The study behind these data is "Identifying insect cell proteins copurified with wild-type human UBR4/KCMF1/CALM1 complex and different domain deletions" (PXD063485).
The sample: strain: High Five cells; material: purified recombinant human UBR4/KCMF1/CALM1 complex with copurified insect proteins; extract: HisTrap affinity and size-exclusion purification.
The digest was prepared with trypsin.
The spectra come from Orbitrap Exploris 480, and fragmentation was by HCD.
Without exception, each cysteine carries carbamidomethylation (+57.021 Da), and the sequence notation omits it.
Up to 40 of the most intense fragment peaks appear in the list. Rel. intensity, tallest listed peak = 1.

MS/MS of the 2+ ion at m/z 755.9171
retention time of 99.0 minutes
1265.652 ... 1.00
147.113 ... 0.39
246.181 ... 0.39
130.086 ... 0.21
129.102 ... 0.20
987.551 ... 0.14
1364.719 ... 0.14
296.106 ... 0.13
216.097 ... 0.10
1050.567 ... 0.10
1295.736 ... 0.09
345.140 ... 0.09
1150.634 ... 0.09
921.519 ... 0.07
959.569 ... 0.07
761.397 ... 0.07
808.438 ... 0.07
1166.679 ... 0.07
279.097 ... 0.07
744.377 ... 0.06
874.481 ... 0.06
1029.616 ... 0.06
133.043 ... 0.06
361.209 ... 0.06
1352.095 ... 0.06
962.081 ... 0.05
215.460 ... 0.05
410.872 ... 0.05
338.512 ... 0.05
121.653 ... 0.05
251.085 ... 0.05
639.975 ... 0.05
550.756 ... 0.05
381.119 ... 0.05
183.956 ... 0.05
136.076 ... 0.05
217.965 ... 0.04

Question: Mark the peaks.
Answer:
y1 +K 147.11
y2 +V 246.18
y3 +D 361.21
y9 1166.68
y10 +E 1295.74
b2 +TN 216.10
b3 +E 345.14
b6 +LFR 761.40
b7 +L 874.48
b8 +I 987.55
b9 +Y 1150.63
b10 +D 1265.65
b11 +V 1364.72
y1-H2O 129.10
y1-NH3 130.09
a8 959.57
int YD 279.10
immonium Y 136.08

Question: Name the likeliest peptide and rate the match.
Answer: TNELFRLIYDVK (99%)

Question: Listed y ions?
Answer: y1, y2, y3, y9 and y10.